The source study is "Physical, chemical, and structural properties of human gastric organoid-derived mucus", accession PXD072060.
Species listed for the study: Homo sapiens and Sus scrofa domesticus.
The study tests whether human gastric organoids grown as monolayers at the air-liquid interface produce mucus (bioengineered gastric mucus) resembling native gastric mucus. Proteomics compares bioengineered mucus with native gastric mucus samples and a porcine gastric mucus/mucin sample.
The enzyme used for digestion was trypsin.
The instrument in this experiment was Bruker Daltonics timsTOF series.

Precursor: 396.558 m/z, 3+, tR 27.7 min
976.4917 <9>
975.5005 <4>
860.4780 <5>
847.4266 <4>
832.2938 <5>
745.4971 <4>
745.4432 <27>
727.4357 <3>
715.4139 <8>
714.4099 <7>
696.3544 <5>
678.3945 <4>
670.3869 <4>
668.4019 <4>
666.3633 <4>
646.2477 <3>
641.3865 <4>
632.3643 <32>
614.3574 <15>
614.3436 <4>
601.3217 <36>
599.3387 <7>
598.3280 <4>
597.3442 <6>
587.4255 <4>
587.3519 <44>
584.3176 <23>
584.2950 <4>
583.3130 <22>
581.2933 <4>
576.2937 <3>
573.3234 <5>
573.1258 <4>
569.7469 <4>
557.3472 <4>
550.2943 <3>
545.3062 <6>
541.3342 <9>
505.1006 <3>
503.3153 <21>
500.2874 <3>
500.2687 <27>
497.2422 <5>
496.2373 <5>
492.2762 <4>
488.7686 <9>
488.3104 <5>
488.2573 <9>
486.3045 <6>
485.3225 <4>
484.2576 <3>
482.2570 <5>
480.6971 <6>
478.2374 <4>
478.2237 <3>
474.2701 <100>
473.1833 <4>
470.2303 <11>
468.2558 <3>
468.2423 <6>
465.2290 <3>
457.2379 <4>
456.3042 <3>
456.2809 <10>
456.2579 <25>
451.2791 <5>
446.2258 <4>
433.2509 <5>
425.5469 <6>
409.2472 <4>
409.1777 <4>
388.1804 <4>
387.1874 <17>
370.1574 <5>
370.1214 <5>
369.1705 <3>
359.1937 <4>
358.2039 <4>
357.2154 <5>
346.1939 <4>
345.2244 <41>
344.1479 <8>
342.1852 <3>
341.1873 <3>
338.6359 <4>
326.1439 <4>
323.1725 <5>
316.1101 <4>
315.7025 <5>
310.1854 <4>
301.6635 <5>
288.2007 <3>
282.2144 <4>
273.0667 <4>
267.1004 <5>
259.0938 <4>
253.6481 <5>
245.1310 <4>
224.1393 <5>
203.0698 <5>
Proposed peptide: KEELTLEGIR, probability 0.99
Mods: none; Chemical formula: C51H90N14O18; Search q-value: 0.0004; Neutral mass: 1186.652 Da
Fragment matches: 288.2007 y2, 345.2244 y3, 474.2701 y4, 587.3519 y5, 387.1874 b3, 500.2687 b4, 601.3217 b5, 714.4099 b6, 456.2579 y4-H2O, 457.2379 y4-NH3, 670.3869 y6-H2O, 369.1705 b3-H2O, 370.1574 b3-NH3, 482.2570 b4-H2O, 583.3130 b5-H2O, 584.2950 b5-NH3, 359.1937 a3, 573.3234 a5, 259.0938 EE internal
Apparently also in the isolation window: TIDDLEDKLK [z=3] - 503.3153 y4, 632.3643 y5, 745.4432 y6, 860.4780 y7, 975.5005 y8